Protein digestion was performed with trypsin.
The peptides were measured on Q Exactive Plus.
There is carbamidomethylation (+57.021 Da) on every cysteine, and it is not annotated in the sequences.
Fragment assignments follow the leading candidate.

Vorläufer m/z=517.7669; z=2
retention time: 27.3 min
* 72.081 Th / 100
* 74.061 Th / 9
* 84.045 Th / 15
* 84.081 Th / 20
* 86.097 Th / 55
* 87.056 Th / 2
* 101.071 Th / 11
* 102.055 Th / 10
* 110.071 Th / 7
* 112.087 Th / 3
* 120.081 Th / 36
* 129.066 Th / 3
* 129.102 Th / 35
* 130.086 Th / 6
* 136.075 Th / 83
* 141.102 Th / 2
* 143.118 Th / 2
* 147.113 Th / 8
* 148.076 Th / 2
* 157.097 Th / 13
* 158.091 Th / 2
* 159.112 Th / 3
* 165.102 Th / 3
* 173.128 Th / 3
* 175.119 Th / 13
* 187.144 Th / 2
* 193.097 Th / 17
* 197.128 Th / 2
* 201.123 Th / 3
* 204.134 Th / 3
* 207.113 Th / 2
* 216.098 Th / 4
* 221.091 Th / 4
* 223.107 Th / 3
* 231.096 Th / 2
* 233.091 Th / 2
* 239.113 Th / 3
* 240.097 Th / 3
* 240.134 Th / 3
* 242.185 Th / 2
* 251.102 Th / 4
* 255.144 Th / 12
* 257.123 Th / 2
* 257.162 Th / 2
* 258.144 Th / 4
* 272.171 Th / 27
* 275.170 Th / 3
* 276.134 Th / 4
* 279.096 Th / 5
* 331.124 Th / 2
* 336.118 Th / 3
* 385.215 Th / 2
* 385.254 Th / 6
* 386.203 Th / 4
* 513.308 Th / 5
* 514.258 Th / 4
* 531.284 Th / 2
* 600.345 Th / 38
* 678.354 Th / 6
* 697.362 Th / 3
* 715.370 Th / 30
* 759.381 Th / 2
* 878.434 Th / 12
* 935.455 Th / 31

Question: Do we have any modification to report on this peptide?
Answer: None.

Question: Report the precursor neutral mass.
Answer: 1033.519 Da, calculated as (m/z − 1.00728) × 2.

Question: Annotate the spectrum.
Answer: 175.119 is y1 | 272.171 is y2 | 385.254 is y3 | 513.308 is y4 | 257.162 is y4^2+ | 600.345 is y5 | 715.370 is y6 | 878.434 is y7 | 935.455 is y8 | 157.097 is b2 | 158.091 is y1-NH3 | 255.144 is y2-NH3 | 697.362 is y6-H2O | 129.102 is a2 | 193.097 is int GY-CO | 216.098 is int SQ | 221.091 is int GY | 251.102 is int YD-CO | 279.096 is int YD | 331.124 is int DSQ | 336.118 is int GYD | 72.081 is V immonium | 84.045 is Q-NH3 immonium | 86.097 is L/I immonium | 101.071 is Q immonium | 112.087 is R-NH3 immonium | 136.075 is Y immonium

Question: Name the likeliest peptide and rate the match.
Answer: {"VGYDSQIPR": 0.99}

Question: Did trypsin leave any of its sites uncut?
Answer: No missed cleavages.

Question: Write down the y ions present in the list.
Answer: y1, y2, y3, y4, y5, y6, y7 and y8.